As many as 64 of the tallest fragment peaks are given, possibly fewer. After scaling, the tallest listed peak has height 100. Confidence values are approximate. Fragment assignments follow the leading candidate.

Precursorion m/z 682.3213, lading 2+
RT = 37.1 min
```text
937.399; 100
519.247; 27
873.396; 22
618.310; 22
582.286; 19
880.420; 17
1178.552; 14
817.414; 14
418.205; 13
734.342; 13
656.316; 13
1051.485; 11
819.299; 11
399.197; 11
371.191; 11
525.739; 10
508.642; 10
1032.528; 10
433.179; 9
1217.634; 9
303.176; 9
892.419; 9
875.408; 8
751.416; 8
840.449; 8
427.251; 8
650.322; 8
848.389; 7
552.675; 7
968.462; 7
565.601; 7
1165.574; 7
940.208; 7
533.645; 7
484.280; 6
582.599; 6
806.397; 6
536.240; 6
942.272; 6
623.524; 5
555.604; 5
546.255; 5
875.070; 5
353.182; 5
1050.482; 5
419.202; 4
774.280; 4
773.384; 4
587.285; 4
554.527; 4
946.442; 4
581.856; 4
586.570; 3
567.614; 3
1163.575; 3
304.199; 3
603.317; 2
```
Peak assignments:
303.176	y2 +QR
418.205	y3 +D
519.247	y4 +T
618.310	y5 +V
937.399	y8 +GM(+15.99)D
1050.482	y9 +I
525.739	y9²⁺
1163.575	y10 +L
582.286	y10²⁺
427.251	b4
484.280	b5 +G
946.442	b9
873.396	y8-CH4SO
650.322	precursor-CH4SO²⁺
Top hit: EALIGM(+15.99)DVTDQR
Confidence: firm, 99%
Bond coverage: 8 of 11
Measured neutral mass: 1362.628 Da
Stretches of unproven order: E1-A2, M6-D7, Q11-R12

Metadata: Digest: trypsin. The measurements were made on timsTOF Pro.